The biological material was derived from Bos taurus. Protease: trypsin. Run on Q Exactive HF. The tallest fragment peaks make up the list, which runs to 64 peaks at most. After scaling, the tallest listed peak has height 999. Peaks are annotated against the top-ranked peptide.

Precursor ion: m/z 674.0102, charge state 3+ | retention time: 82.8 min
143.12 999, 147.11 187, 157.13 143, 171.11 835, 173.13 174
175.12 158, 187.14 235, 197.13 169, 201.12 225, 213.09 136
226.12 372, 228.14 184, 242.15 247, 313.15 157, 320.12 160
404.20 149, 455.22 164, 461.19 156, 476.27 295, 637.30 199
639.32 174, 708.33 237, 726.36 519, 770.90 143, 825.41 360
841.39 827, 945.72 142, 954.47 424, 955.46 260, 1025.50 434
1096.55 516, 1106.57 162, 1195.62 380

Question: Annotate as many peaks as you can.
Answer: a2 = 143.12; y1 = 147.11; b2 = 171.11; internal-SL-28 = 173.13; internal-SL = 201.12; internal-DP = 213.09; internal-PQ = 226.12; internal-VAG = 228.14; b3 = 242.15; internal-PQS = 313.15; y4 = 476.27; b8-18 = 708.33; y6 = 726.36; b9 = 825.41; y7 = 841.39; y8 = 954.47; y9 = 1025.50; y10 = 1096.55; y11 = 1195.62

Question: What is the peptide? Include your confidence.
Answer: AVAGDPQSVVAAIDSYSLEK
Estimated confidence: confident

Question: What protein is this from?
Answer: Catechol O-methyltransferase (COMT, A7MBI7), residues 68 to 87.